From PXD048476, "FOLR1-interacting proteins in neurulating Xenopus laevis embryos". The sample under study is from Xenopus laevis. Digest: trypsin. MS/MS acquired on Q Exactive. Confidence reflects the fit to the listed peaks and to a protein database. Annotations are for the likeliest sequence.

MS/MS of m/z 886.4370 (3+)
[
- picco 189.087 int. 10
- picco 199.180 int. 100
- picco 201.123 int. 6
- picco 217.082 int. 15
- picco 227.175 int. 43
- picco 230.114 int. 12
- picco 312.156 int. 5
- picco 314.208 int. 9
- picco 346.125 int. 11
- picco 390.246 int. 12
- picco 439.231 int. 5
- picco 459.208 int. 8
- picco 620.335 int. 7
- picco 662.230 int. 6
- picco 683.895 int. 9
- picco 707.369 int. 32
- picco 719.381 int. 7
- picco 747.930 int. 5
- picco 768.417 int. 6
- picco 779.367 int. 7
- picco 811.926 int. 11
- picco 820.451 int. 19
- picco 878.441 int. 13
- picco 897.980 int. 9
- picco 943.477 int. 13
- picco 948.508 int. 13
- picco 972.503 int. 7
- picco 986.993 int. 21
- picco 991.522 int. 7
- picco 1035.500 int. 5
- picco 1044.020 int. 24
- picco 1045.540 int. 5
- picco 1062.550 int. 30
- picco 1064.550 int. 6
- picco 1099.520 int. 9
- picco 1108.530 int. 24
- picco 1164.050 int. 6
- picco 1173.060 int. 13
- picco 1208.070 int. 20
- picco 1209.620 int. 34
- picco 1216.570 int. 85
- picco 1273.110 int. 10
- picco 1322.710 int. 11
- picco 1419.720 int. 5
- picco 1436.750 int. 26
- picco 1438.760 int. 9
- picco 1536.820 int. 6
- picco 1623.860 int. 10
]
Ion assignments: 189.087 is internal ST | 199.180 is a2 | 201.123 is internal LS | 217.082 is internal SE | 227.175 is b2 | 314.208 is b3 | 346.125 is internal SEE | 390.246 is y3 | 459.208 is internal LSEE | 620.335 is y5 | 707.369 is y6 | 768.417 is y13^2 | 811.926 is y14^2 | 820.451 is y7 | 948.508 is y8 | 1062.550 is y9 | 1099.520 is y19-NH3^2 | 1164.050 is y20-NH3^2 | 1209.620 is y10 | 1322.710 is y11 | 1419.720 is y12-NH3 | 1436.750 is y12
Interpretation: ILSEENSDFSVNLFNQLSTESKR
Probability: 99%
Modified residues: none
Elemental formula: C114H181N31O42
Theoretical neutral mass: 2656.2980 Da
Precursor error: -3.3 ppm
Bonds covered: 13 of 22
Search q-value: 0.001
From protein: Serine protease inhibitor A6 (serpina6, Q00387)
Protein positions: 67-89
Taxon: Xenopus laevis
Measured neutral mass: 2656.289 Da
Stretches of unproven order: E4-F9, T19-E20, S21-R23